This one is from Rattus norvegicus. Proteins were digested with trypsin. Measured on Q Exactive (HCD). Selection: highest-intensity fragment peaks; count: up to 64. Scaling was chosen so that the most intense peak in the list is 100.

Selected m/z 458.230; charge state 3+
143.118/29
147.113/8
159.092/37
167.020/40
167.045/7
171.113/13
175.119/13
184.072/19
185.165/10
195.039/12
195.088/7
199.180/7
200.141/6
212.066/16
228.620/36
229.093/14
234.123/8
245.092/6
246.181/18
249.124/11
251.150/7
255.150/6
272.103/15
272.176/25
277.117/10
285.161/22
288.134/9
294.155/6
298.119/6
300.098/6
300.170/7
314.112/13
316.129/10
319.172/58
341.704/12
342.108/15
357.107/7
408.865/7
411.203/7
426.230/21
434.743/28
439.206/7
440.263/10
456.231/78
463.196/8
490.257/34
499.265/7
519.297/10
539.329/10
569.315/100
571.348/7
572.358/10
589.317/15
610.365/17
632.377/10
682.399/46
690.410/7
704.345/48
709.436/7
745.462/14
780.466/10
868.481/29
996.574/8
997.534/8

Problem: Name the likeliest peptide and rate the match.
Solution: NNFEWILHGSR - 99%

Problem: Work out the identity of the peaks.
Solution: 159.092: imm. W, 175.119: y1, 195.088: internal-HG, 212.066: b2-NH3, 228.620: y4++, 229.093: b2, 249.124: internal-FE-CO, 251.150: internal-LH, 272.176: internal-WI-CO, 277.117: internal-FE, 285.161: y5++, 288.134: internal-EW-CO, 298.119: internal-EW-H2O, 300.170: internal-WI, 316.129: internal-EW, 319.172: y3, 341.704: y6++, 426.230: y7-NH3++, 434.743: y7++, 439.206: y4-NH3, 456.231: y4, 463.196: internal-FEW, 490.257: y8-H2O++, 499.265: y8++, 569.315: y5, 682.399: y6, 868.481: y7